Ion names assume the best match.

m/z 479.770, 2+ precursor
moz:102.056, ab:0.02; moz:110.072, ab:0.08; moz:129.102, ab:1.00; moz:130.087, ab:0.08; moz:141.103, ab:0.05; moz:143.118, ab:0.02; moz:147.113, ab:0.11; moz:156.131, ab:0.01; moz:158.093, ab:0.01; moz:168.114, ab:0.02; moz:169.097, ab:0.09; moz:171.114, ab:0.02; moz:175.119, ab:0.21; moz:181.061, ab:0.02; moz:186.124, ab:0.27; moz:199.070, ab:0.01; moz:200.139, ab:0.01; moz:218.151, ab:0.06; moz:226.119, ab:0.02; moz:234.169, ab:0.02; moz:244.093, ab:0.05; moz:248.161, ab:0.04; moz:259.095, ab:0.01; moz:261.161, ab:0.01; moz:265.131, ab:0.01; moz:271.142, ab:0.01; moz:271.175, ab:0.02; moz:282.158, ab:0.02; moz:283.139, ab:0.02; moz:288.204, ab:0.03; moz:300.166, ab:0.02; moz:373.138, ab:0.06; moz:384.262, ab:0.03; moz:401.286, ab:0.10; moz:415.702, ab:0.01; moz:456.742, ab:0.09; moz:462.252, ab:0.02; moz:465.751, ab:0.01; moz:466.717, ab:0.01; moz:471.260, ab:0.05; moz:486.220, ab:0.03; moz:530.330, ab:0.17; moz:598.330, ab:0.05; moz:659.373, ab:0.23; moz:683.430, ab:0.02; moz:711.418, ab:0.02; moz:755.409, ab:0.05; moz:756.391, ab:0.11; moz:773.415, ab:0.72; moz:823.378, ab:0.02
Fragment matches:
ion	m/z
y1 +R	175.119
y2 +I	288.204
y3 +L	401.286
y4 +E	530.330
y5 +E	659.373
y6 +N	773.415
b2 +GK	186.124
b3 +N	300.166
y1-NH3	158.093
y2-NH3	271.175
y3-NH3	384.262
y6-H2O	755.409
y6-NH3	756.391
b2-H2O	168.114
b2-NH3	169.097
b3-H2O	282.158
b3-NH3	283.139
parent-NH3^2	471.260
internal NE	244.093
internal EE	259.095
internal NEE	373.138
internal NEEL	486.220
imm. E	102.056
Proposed sequence: GKNEELIR [high, 99%]
Theoretical neutral mass: 957.5243 Da
Intensity explained: 55%
Bonds covered: 6 of 7
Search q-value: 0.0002
Taxon: Homo sapiens
Measured neutral mass: 957.525 Da
Order not fixed by the main ion series: G1-K2

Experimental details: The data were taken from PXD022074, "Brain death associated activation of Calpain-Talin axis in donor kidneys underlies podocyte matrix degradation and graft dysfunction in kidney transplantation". The specimen is from Homo sapiens. Conditions of this sample: run type: fraction series; material: kidney cortex biopsy, pooled; fraction: gel slice 17. The peptides result from digestion with trypsin. Instrument | Q Exactive HF.